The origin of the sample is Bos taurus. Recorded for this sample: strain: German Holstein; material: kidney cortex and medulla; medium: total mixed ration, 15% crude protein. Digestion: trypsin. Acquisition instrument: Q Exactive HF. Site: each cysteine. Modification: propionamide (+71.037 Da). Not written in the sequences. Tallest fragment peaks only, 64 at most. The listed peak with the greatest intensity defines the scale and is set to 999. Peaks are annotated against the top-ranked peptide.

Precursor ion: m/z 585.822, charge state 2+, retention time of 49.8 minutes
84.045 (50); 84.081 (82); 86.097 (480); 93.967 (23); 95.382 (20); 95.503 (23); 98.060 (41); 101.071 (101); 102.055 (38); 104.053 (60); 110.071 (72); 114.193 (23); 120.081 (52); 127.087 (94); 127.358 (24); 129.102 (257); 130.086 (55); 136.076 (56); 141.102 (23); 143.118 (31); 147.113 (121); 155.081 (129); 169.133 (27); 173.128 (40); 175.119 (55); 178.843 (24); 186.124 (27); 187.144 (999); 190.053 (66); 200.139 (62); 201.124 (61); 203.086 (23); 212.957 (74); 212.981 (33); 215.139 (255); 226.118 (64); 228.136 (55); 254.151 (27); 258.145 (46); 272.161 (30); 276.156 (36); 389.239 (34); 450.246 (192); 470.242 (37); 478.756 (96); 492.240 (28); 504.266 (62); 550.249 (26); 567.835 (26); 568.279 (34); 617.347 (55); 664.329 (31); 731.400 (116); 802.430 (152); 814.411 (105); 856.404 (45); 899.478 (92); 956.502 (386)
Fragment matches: a_2 = 187.14, immonium L/I = 86.10, y_9 = 956.50, y_1-H2O = 129.10, b_2 = 215.14, y_8²⁺ = 450.25, y_7 = 802.43, internal GP = 155.08, y_1 = 147.11, y_6 = 731.40, y_9²⁺ = 478.76, internal GP-CO = 127.09, y_8 = 899.48, immonium K-NH3 = 84.08, internal GPA = 226.12, internal NL-CO = 200.14, y_4 = 504.27, y_1-NH3 = 130.09, internal NL = 228.14, y_5 = 617.35, immonium E-H2O = 84.05, y_2-H2O = 258.15, immonium E = 102.06, y_9-NH3²⁺ = 470.24, y_2 = 276.16, y_3 = 389.24, b_3 = 272.16, b_3-H2O = 254.15
Sequences that fit:
- TLGPANLDLEK, secure, 99%
Bond coverage: 9 of 10 | Organism: Bos taurus | Order not shown by the fragments: T1-L2